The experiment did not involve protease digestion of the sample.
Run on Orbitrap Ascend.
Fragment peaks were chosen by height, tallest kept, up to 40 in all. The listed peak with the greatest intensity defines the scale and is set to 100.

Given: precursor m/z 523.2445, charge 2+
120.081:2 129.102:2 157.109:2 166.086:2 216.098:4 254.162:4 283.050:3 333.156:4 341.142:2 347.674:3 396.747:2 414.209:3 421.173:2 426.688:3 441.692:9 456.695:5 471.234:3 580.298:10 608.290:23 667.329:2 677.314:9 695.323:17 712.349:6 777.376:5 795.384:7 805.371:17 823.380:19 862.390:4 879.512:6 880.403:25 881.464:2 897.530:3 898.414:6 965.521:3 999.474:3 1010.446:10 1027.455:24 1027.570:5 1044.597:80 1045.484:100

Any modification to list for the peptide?
No, nothing to report.

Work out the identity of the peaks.
166.086 [y1]; 414.209 [b3]; 471.234 [b4]; 608.290 [b5]; 695.323 [b6]; 823.380 [b7]; 880.403 [b8]; 333.156 [y3-H2O]; 421.173 [y4-NH3]; 677.314 [b6-H2O]; 805.371 [b7-H2O]; 862.390 [b8-H2O]; 580.298 [a5]; 667.329 [a6]; 795.384 [a7]; 1045.484 [prec]; 120.081 [imm(F)]

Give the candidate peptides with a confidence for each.
- RQEGHSQGF	confident

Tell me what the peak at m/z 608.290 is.
At m/z 608.290: b5, corresponding to the first 5 residues (RQEGH), charge 1+.

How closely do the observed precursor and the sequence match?
With a calculated m/z of 523.2441, the error comes to +0.7 ppm.

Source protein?
Dehydrodolichyl diphosphate synthase complex subunit DHDDS (DHDDS, Q86SQ9), residues 47 to 55.

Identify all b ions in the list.
b3, b4, b5, b6, b7 and b8.